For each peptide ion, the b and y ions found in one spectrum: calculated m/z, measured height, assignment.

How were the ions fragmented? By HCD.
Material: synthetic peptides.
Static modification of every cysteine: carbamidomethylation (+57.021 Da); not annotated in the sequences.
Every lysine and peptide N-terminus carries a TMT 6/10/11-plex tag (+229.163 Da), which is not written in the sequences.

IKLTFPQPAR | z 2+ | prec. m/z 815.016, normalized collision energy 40
m/z=175.119 | int=999 | ann=y1;
m/z=343.209 | int=480 | ann=y3;
m/z=343.254 | int=559 | ann=b1;
m/z=531.360 | int=519 | ann=b5²⁺;
m/z=568.320 | int=470 | ann=y5;
m/z=579.886 | int=220 | ann=b6²⁺;
m/z=643.915 | int=500 | ann=b7²⁺;
m/z=700.512 | int=430 | ann=b2;
m/z=715.389 | int=200 | ann=y6;
m/z=813.596 | int=240 | ann=b3;
m/z=816.436 | int=250 | ann=y7;
m/z=914.644 | int=290 | ann=b4;
m/z=929.520 | int=260 | ann=y8;
m/z=1061.712 | int=200 | ann=b5;
m/z=1286.778 | int=320 | ann=y9;
m/z=1454.914 | int=130 | ann=b9

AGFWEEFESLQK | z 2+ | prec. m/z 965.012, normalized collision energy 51
m/z=301.207 | int=709 | ann=b1;
m/z=358.229 | int=999 | ann=b2;
m/z=376.276 | int=220 | ann=y1;
m/z=504.334 | int=100 | ann=y2;
m/z=505.297 | int=629 | ann=b3;
m/z=617.418 | int=20 | ann=y3;
m/z=691.377 | int=190 | ann=b4;
m/z=704.450 | int=20 | ann=y4;
m/z=820.419 | int=200 | ann=b5;
m/z=949.462 | int=90 | ann=b6;
m/z=1096.530 | int=20 | ann=b7

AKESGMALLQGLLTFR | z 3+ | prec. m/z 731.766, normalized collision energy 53
m/z=175.119 | int=759 | ann=y1;
m/z=301.207 | int=280 | ann=b1;
m/z=322.187 | int=190 | ann=y2;
m/z=329.736 | int=70 | ann=b2²⁺;
m/z=394.258 | int=320 | ann=b3²⁺;
m/z=423.235 | int=130 | ann=y3;
m/z=437.774 | int=310 | ann=b4²⁺;
m/z=466.284 | int=999 | ann=b5²⁺;
m/z=531.805 | int=839 | ann=b6²⁺;
m/z=536.319 | int=90 | ann=y4;
m/z=567.323 | int=679 | ann=b7²⁺;
m/z=623.865 | int=190 | ann=b8²⁺;
m/z=649.403 | int=30 | ann=y5;
m/z=658.465 | int=50 | ann=b2;
m/z=680.407 | int=20 | ann=b9²⁺;
m/z=706.425 | int=110 | ann=y6;
m/z=744.436 | int=20 | ann=b10²⁺;
m/z=787.508 | int=50 | ann=b3;
m/z=829.489 | int=70 | ann=b12²⁺;
m/z=834.483 | int=70 | ann=y7;
m/z=874.540 | int=40 | ann=b4;
m/z=931.561 | int=110 | ann=b5;
m/z=947.567 | int=60 | ann=y8;
m/z=1062.602 | int=100 | ann=b6;
m/z=1131.688 | int=20 | ann=y10;
m/z=1133.639 | int=60 | ann=b7;
m/z=1246.723 | int=20 | ann=b8;
m/z=1406.782 | int=10 | ann=y13

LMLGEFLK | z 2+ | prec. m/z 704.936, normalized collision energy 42
m/z=343.254 | int=999 | ann=b1;
m/z=376.276 | int=699 | ann=y1;
m/z=474.295 | int=789 | ann=b2;
m/z=489.360 | int=320 | ann=y2;
m/z=587.379 | int=280 | ann=b3;
m/z=636.428 | int=270 | ann=y3;
m/z=644.400 | int=190 | ann=b4;
m/z=765.471 | int=70 | ann=y4;
m/z=773.443 | int=460 | ann=b5;
m/z=822.492 | int=300 | ann=y5;
m/z=920.511 | int=220 | ann=b6;
m/z=935.576 | int=180 | ann=y6;
m/z=1033.595 | int=70 | ann=b7;
m/z=1066.617 | int=200 | ann=y7